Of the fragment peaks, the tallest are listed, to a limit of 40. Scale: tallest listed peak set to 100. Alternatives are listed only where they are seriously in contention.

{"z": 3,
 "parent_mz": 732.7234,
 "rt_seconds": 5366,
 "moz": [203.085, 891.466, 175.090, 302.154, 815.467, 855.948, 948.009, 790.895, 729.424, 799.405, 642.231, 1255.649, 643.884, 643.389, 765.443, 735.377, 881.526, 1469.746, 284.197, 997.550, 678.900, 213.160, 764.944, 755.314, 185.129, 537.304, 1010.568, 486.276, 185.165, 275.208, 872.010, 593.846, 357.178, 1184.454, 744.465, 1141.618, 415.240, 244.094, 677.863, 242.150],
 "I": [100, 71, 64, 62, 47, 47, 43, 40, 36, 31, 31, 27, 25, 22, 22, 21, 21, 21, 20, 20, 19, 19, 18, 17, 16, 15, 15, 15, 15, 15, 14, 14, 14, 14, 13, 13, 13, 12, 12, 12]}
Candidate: AMVLALQDVNMEHLENLKK
Assignment confidence: secure, 99%
Modified residues: none
Monoisotopic mass: 2195.1442 Da
Mass error: +1.9 ppm
From protein: RecQ-mediated genome instability protein 1 (RMI1, Q9H9A7)
Residues: 603-621
Order not fixed by the main ion series: A1-M2, N10-M11, L14-L17
Fragment matches:
a2: 175.090
int. LA: 185.129
int. VL-CO: 185.165
b2: 203.085
int. VL: 213.160
int. LQ: 242.150
int. QD: 244.094
y2: 275.208
int. VLA: 284.197
b3: 302.154
int. LQD: 357.178
b4: 415.240
b5: 486.276
y11(2+): 677.863
y12(2+): 735.377
y6: 744.465
y13-NH3(2+): 790.895
y13(2+): 799.405
y14(2+): 855.948
y7: 881.526
y15(2+): 891.466
y16(2+): 948.009
y17(2+): 997.550
y8: 1010.568
y10: 1255.649
y12: 1469.746

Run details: The sample comes from Homo sapiens. Sample details: treatment: SP1 motif DNA; method: label-free; digestion: trypsin and LysC. The digestion used trypsin. Fragmented by HCD.